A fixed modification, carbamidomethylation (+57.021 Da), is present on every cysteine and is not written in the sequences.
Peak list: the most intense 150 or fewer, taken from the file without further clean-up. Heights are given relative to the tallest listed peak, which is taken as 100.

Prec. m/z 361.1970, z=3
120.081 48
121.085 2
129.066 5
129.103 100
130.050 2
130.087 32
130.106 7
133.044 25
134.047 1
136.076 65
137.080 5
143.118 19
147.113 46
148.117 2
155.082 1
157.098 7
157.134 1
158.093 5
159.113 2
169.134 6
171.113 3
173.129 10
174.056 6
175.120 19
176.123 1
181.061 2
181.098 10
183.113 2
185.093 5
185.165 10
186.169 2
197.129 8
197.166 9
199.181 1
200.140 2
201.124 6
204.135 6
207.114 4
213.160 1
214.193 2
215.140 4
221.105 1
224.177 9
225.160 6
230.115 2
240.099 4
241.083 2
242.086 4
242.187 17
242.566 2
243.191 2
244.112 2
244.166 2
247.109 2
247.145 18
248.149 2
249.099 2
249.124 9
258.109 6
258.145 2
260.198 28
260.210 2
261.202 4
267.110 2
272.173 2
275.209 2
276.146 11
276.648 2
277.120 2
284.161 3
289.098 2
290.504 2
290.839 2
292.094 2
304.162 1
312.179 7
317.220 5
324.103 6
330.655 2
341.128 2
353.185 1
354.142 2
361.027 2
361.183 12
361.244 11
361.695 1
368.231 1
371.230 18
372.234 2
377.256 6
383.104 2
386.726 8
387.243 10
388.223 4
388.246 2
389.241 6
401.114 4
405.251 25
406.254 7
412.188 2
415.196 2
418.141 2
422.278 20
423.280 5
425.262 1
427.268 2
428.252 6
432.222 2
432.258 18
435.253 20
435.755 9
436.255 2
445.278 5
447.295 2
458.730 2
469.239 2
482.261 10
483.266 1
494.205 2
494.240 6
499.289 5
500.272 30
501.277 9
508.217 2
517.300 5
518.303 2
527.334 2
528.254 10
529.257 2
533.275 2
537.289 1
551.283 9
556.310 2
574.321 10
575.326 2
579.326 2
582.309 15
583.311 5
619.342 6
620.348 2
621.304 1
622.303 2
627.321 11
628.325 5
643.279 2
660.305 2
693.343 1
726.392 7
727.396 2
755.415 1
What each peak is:
147.113: y1 +K
260.198: y2 +L
389.241: y3 +E
517.300: y4 +Q
242.187: b2 +KL
405.251: b3 +Y
693.343: b5 +CQ
129.103: y1-H2O
130.087: y1-NH3
371.230: y3-H2O
499.289: y4-H2O
500.272: y4-NH3
660.305: y5-NH3
330.655: y5-NH3^2
412.188: y6-NH3^2
224.177: b2-H2O
225.160: b2-NH3
387.243: b3-H2O
388.223: b3-NH3
214.193: a2
377.256: a3
418.141: internal CQE
133.044: Imm-C(cam)
136.076: Imm-Y
130.106: y1-H2O+i
134.047: Imm-C(cam)+i
137.080: Imm-Y+i
148.117: y1+i
243.191: b2+i
261.202: y2+i
372.234: y3-H2O+i
388.246: b3-H2O+i
406.254: b3+i
501.277: y4-NH3+i
518.303: y4+i
Top hit: KLYCQELK
Match confidence: 99%
Formula: C48H80N12O14S | Calculated mass: 1080.5638 Da | Error: +5.0 ppm | Bond coverage: 6 of 7 | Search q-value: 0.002 | Organism: Homo sapiens | Measured neutral mass: 1080.569 Da

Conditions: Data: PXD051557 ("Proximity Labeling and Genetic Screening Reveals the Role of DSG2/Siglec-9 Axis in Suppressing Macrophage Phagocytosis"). Sampled organism(s): Homo sapiens. The study seeks cell-surface ligands of the immunosuppressive receptor Siglec-9 on A375 melanoma cells by APEX2 proximity labeling with a dimeric Siglec-9–APEX2–Fc bait, compared with a sialic acid-binding-deficient mutant bait, followed by streptavidin enrichment and label-free proteomics. Hits were cross-checked with CRISPR knockout screening, identifying DSG2 as a key ligand. Conditions of this sample: strain: A375 melanoma cell line; material: cells; extract: streptavidin enrichment of biotinylated proteins. Digestion protease: trypsin. Mass spectrometer Q Exactive, fragmentation HCD.